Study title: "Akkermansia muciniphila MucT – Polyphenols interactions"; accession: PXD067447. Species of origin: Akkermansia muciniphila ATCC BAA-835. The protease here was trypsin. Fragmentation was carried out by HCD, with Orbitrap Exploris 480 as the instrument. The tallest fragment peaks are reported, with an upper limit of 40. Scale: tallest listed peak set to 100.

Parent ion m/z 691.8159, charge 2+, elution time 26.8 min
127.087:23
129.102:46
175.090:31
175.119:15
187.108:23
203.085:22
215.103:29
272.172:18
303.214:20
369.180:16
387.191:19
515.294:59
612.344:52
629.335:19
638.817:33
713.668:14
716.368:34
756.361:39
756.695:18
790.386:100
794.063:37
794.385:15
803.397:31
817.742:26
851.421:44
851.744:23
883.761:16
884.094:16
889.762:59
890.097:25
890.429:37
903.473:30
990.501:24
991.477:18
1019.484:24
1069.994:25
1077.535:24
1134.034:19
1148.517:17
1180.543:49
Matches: {"AMCSSIGENMALR": "99%"}
PTMs: none
Chemical formula: C54H95N17O19S3
Theoretical neutral mass: 1381.6152 Da
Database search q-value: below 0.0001
From protein: Elongation factor Ts (tsf, B2UPX5)
Neutral mass: 1381.617 Da
Peak assignments:
y1: 175.119
y7: 790.386
y8: 903.473
y9: 990.501
y10: 1077.535
y11: 1180.543
b2: 203.085
a2: 175.090